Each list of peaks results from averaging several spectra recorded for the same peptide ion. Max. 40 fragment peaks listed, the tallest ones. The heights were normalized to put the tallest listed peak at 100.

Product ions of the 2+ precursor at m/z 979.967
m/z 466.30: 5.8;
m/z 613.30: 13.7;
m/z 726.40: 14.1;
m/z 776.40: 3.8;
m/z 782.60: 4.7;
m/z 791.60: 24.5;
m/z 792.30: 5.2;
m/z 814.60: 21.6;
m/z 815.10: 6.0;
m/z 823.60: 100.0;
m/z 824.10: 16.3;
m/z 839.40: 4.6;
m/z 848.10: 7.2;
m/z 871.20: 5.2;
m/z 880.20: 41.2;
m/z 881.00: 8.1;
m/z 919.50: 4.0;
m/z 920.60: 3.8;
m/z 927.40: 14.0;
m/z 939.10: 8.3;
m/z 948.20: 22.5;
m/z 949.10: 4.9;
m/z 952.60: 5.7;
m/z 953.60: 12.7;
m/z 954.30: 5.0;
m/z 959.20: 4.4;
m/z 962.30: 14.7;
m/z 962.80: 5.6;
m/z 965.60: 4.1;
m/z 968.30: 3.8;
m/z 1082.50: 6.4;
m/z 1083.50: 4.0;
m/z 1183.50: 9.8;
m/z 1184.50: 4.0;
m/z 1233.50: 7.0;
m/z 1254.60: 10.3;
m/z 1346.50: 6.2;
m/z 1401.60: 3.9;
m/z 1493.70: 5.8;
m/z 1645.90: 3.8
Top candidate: AELPFM(ox)ATENIIM(ox)AM(ox)TK (prob. 99%)
Mods: oxidation on M6, oxidation on M13 and oxidation on M15
Calculated mass: 1957.9199 Da
From protein: Adenylosuccinate lyase (ade8, O60105)
Location: 372-388
Taxon: Schizosaccharomyces pombe
Order not fixed by the main ion series: A1-E2, P4-F5, A14-K17
Peak identities:
m/z 466.30: 5.8 "y4";
m/z 613.30: 13.7 "y5";
m/z 726.40: 14.1 "y6";
m/z 776.40: 3.8 "b7";
m/z 782.60: 4.7 "n/a";
m/z 791.60: 24.5 "n/a";
m/z 792.30: 5.2 "n/a";
m/z 814.60: 21.6 "y14-H2O++";
m/z 815.10: 6.0 "n/a";
m/z 823.60: 100.0 "y14++";
m/z 824.10: 16.3 "n/a";
m/z 839.40: 4.6 "y7";
m/z 848.10: 7.2 "n/a";
m/z 871.20: 5.2 "n/a";
m/z 880.20: 41.2 "y15++";
m/z 881.00: 8.1 "n/a";
m/z 919.50: 4.0 "n/a";
m/z 920.60: 3.8 "n/a";
m/z 927.40: 14.0 "n/a";
m/z 939.10: 8.3 "n/a";
m/z 948.20: 22.5 "n/a";
m/z 949.10: 4.9 "n/a";
m/z 952.60: 5.7 "n/a";
m/z 953.60: 12.7 "y8";
m/z 954.30: 5.0 "n/a";
m/z 959.20: 4.4 "n/a";
m/z 962.30: 14.7 "n/a";
m/z 962.80: 5.6 "n/a";
m/z 965.60: 4.1 "n/a";
m/z 968.30: 3.8 "n/a";
m/z 1082.50: 6.4 "y9";
m/z 1083.50: 4.0 "y9 isotope";
m/z 1183.50: 9.8 "y10";
m/z 1184.50: 4.0 "y10 isotope";
m/z 1233.50: 7.0 "b11";
m/z 1254.60: 10.3 "y11";
m/z 1346.50: 6.2 "b12";
m/z 1401.60: 3.9 "y12";
m/z 1493.70: 5.8 "b13";
m/z 1645.90: 3.8 "y14"

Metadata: The analysed material came from Schizosaccharomyces pombe. Ions fragmented via CID. MS2 resolution: low (0.5 m/z tolerance).